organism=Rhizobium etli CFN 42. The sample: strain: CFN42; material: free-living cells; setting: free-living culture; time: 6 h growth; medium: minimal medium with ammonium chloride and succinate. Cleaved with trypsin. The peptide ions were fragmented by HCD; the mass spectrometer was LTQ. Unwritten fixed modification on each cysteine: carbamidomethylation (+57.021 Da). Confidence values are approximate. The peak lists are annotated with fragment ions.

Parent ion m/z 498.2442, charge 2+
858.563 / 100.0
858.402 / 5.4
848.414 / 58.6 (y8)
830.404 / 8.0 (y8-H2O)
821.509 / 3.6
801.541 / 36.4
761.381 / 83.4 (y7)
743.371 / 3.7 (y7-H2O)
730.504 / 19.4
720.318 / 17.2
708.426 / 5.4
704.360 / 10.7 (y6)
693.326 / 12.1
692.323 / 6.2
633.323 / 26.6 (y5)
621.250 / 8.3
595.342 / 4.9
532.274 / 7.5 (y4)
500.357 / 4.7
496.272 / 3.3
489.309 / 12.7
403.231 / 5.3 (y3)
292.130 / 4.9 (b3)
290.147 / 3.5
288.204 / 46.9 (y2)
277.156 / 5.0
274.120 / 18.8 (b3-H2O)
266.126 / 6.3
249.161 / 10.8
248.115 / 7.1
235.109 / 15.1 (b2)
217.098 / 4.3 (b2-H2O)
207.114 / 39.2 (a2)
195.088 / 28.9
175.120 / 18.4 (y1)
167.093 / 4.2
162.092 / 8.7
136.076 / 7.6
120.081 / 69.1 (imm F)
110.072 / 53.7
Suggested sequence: FSGATEDIR - 0.99
Modified residues: none
Molecular formula: C42H66N12O16
Theoretical neutral mass: 994.4720 Da
Precursor mass error: +1.9 ppm
Cleavages seen: 8 of 8
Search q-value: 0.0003
Protein match: Hypothetical conserved protein (RHE_CH02340, Q2K7R6)
Residues: 2020-2028
Residues the ladder does not order: none